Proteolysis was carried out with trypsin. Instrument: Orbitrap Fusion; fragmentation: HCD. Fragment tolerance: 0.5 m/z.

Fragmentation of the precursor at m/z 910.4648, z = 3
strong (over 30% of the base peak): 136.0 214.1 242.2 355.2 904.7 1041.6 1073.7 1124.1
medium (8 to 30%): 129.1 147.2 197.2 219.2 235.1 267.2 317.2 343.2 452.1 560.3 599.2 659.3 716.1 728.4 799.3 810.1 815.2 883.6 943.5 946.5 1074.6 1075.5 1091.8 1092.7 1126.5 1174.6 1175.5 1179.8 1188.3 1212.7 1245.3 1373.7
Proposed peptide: QLIQTPYGSAWM(+15.99)YVYQRPVDGLK
Probability correct: 90%
Modified residues: oxidation on M12 | Elemental formula: C126H189N31O35S | Calculated mass: 2728.3683 Da | Explained intensity: 55% | Cleavages seen: 7 of 22 | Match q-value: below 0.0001 | Precursor neutral mass: 2728.373 Da
What each peak is:
147.2: y(1)
317.2: y(3)
1174.6: y(10)
943.5: y(16)++
1073.7: y(18)++
716.1: y(18)+++
1124.1: y(19)++
1188.3: y(20)++
355.2: b(3)
129.1: y(1)-H2O
1041.6: b(10)-H2O
214.1: a(2)
242.2: b(2) or y(2)-H2O
904.7: prec-H2O+++
136.0: imm. Y